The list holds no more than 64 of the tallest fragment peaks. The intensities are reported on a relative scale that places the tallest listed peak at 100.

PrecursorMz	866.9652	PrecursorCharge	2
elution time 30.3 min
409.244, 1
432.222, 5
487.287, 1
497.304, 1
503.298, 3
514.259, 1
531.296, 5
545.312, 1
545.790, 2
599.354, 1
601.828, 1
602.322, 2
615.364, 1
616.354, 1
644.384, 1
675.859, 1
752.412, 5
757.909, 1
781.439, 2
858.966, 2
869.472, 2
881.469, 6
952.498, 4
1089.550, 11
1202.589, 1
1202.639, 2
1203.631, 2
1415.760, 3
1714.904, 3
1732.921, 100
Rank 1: FAVNVLHAEHQQLAR
Estimated probability: 0.99
Chemical formula: C77H121N25O21
Error: -0.6 ppm
Bond coverage: 9 of 14
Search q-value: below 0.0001
Taxon: Caulobacter vibrioides
Observed mass: 1731.916 Da
Peak labels: 1732.921 precursor | 1089.550 y9 | 881.469 y7 | 531.296 b5 | 752.412 y6 | 432.222 b4 | 952.498 y8 | 503.298 a5 | 1415.760 y12 | 1202.639 y10 | 781.439 b7 | 615.364 y5 | 757.909 y13++ | 601.828 y10++ | 644.384 b6 | 514.259 b5-NH3

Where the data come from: The sample was prepared from Caulobacter vibrioides NA1000. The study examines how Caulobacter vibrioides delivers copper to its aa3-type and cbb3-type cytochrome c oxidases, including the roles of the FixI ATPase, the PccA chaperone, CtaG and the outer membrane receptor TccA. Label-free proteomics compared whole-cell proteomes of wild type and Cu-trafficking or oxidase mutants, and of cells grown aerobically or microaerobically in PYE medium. Conditions of this sample: strain: NA1000; material: whole cells. Protein digestion was performed with trypsin. The measurements were made on timsTOF Pro.